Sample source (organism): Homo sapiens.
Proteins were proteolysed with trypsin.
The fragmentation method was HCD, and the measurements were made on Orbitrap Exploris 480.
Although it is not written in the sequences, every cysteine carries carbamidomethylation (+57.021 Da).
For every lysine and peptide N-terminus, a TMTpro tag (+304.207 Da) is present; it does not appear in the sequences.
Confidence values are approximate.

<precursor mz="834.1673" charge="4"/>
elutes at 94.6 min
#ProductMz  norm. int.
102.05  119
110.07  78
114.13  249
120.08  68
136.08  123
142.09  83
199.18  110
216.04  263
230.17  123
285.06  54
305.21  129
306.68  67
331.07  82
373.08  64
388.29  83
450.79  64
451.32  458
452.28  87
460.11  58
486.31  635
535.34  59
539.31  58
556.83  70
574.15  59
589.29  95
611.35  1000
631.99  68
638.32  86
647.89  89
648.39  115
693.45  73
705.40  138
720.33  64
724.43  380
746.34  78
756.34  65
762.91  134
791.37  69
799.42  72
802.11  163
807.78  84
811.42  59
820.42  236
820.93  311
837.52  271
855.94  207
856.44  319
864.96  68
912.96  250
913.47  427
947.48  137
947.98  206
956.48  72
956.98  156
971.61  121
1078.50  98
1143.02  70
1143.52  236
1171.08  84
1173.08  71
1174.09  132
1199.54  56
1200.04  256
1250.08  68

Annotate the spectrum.
611.35 (y2); 486.31 (b3++); 451.32 (y1); 913.47 (b11++ M+1); 724.43 (y3); 856.44 (b10++ M+1); 820.93 (b9++ M+1); 837.52 (y4); 216.04 (imm. Y(ph)); 912.96 (b11++); 820.42 (b9++); 855.94 (b10++); 947.98 (b12-NH3++); 956.98 (b12++ M+1); 705.40 (b7++); 947.48 (b12-H2O++); 762.91 (b8++); 305.21 (intact tag); 136.08 (imm. Y); 971.61 (b3); 102.05 (imm. E); 648.39 (b6++ M+1); 647.89 (b6++); 452.28 (b1); 331.07 (SY(+79.97) internal); 956.48 (b12++); 120.08 (imm. F); 373.08 (Y(+79.97)E internal); 811.42 (b9-H2O++); 574.15 (NSY(+79.97)E internal); 539.31 (b2); 460.11 (SY(+79.97)E internal); 1199.54 (b15++)

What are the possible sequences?
  FSKPPEDDDANSY(+79.97)ENVLICK (very likely)
  FSKPPEDDDANS(+79.97)YENVLICK (long shot)

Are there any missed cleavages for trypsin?
None were missed.